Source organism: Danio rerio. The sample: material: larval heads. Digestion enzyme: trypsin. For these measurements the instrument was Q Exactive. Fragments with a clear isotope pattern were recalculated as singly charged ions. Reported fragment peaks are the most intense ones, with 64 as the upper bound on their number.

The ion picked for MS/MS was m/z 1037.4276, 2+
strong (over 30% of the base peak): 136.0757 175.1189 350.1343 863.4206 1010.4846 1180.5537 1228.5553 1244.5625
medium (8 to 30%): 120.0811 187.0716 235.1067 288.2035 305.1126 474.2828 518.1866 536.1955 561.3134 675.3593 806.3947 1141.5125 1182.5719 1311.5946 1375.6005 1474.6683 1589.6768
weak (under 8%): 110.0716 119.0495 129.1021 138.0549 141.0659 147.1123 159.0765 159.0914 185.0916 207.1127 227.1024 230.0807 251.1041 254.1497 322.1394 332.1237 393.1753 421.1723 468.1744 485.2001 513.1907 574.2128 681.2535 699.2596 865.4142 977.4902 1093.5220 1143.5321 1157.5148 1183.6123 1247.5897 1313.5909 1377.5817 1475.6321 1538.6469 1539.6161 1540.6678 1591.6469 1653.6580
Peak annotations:
- y(1) +R, 175.1189
- y(2) +I, 288.2035
- y(3) +W, 474.2828
- y(4) +S, 561.3134
- y(5) +N, 675.3593
- y(6) +M, 806.3947
- y(7) +G, 863.4206
- y(8) +F, 1010.4846
- y(9) +M[Oxidation], 1157.5148
- y(10) +S, 1244.5625
- y(11) +M, 1375.6005
- y(12) +Y, 1538.6469
- y(13) +D, 1653.6580
- b(2) +GE, 187.0716
- b(3) +Y, 350.1343
- b(4) +A, 421.1723
- b(5) +D, 536.1955
- b(6) +Y, 699.2596
- y(9)-64, 1093.5220
- y(10)-64, 1180.5537
- y(11)-64, 1311.5946
- y(12)-64, 1474.6683
- y(13)-64, 1589.6768
- b(3)-18, 332.1237
- b(5)-18, 518.1866
- b(6)-18, 681.2535
- a(2), 159.0765
- a(3), 322.1394
- a(4), 393.1753
- YA-28 internal, 207.1127
- YA internal, 235.1067
- Imm-F, 120.0811
- Imm-Y, 136.0757
- Imm-W, 159.0914
Rank 1: GEYADYMSM[Oxidation]FGMNSWIR
Estimated probability: 0.60
Other contenders: GEYADYM[Oxidation]SMFGMNSWIR (confidence 0.35)
Localization is not certain.
Source protein: Crystallin gamma EM2-8 (crygm2d8, Q6DGX6)
Protein positions: 62-78
Species: Danio rerio
Observed mass: 2072.841 Da